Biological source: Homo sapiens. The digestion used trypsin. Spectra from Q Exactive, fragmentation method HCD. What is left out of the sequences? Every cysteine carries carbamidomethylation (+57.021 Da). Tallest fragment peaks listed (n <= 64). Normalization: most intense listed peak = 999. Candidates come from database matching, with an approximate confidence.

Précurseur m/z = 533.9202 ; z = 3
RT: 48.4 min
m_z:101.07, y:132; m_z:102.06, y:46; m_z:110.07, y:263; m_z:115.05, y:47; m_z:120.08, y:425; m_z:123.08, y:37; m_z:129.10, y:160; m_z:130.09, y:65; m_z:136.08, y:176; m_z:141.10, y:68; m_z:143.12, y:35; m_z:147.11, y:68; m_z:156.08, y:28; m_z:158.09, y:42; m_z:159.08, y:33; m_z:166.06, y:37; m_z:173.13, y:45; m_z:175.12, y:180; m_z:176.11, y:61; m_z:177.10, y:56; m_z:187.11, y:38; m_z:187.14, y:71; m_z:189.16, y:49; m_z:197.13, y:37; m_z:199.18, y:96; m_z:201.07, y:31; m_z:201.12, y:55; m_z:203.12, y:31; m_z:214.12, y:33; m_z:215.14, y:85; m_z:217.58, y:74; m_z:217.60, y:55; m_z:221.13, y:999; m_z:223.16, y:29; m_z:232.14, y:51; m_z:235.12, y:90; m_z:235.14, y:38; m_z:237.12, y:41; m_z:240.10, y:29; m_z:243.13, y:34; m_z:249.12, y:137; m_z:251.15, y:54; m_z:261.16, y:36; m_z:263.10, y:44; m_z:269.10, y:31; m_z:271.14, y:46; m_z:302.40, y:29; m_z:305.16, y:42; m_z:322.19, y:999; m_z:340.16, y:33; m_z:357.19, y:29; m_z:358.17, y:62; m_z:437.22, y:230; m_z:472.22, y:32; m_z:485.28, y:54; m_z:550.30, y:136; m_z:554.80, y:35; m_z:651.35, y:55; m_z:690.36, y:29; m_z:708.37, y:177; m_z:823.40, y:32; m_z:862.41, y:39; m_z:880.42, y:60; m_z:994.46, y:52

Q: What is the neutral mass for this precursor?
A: Neutral mass: 1598.739 Da; formula: (m/z − 1.00728) × 3.

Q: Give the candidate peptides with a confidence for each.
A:
1) TFDK(gg)NGDGTIDFR, 0.99

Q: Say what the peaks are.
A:
120.08,imm F
158.09,y1-NH3
159.08,internal GT
175.12,y1
187.14,internal TI-CO
197.13,internal TI-H2O
215.14,internal TI
221.13,a2
249.12,b2
263.10,internal FD
305.16,y2-NH3
322.19,y2
357.19,internal K(gg)N
358.17,internal DK(gg)
437.22,y3
472.22,internal DK(gg)N
550.30,y4
651.35,y5
690.36,y6-H2O
708.37,y6
823.40,y7
862.41,y8-H2O
880.42,y8
994.46,y9

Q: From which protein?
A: Hippocalcin-like protein 4 (HPCAL4, Q9UM19), residues 71 to 83; number of other genes with the same peptide: 1.

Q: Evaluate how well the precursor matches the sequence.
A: The deviation from the calculated m/z of 533.9181 is +3.9 ppm.

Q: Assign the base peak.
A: It is a2 at m/z 221.13: the first 2 residues (TF), charge 1+, minus CO.

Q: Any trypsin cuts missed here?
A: Count: 0.